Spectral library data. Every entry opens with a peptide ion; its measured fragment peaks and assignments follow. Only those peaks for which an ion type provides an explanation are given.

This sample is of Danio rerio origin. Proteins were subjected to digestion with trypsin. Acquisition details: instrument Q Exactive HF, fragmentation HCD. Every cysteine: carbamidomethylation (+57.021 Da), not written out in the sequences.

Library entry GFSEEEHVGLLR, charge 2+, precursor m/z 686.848
110.072	415	Imm-H
120.081	999	Imm-F
175.120	533	y1
177.103	533	a2
205.097	334	b2
292.128	244	b3
458.311	552	y4
532.280	228	y9-H2O^2
557.378	356	y5
584.802	380	y10^2
677.841	349	prec-H2O^2
694.435	402	y6
952.516	238	y8
1081.546	303	y9
1168.596	206	y10
Confidence: 0.99

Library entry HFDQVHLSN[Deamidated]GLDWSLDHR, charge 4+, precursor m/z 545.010
110.072	672	Imm-H
120.081	67	Imm-F
159.092	999	Imm-W
175.119	199	y1
257.140	126	a2
270.646	64	y4^2
274.121	71	internal-WS
285.134	183	b2
312.178	978	y2
314.163	120	y5^2
382.677	266	b6^2
398.691	173	y6-NH3^2
407.203	111	y6^2
427.206	237	y3
439.221	85	b7^2
482.736	114	b8^2
528.222	78	b4
540.749	84	prec-NH3^4
559.757	102	b10-H2O^2
560.249	64	b10-NH3^2
568.763	300	b10^2
625.304	126	b11^2
627.318	749	y5
673.812	88	b12-H2O^2
682.818	590	b12^2
764.347	147	b6
813.403	189	y6
877.434	93	b7
928.430	118	y7
Confidence: 0.90